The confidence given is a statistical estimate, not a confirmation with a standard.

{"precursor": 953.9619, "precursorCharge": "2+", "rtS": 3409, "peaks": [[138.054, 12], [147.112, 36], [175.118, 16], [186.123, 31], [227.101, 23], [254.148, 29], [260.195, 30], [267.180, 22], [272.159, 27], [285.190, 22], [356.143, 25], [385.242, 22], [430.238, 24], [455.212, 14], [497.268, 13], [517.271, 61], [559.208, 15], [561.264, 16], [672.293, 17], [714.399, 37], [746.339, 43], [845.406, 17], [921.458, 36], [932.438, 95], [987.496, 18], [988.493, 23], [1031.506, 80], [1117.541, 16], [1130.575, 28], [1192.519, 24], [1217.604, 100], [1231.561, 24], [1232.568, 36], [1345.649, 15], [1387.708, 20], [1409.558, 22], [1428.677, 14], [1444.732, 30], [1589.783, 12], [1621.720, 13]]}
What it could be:
#1 GSSSGSGGISVVSVNDSPASR (prob. 99%)
Modifications: none | Molecular formula: C75H127N25O33 | Error: +3.4 ppm | Intensity explained: 49% | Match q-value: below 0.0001 | Protein: GATA-type domain-containing protein (LOC115572924, A0A671WUK5) | Location: 391-411 | Stretches of unproven order: G1-S6, G8-I9, N15-D16, P18-S20
Fragment matches:
1217.60 → y12+
932.44 → y9+
1031.51 → y10+
517.27 → y5+
746.34 → y7+
1444.73 → y15+
1130.58 → y11+
430.24 → y4+
385.24 → int VVSV
1387.71 → y14+
672.29 → b9-H2O+
845.41 → y8+
175.12 → y1+
559.21 → b8-H2O+

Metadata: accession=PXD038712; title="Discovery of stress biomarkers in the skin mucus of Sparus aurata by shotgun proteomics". The origin of the sample is Sparus aurata. Sample details: material: skin mucus; treatment: hypoxia. The digestion used trypsin. Spectra were acquired on Q Exactive.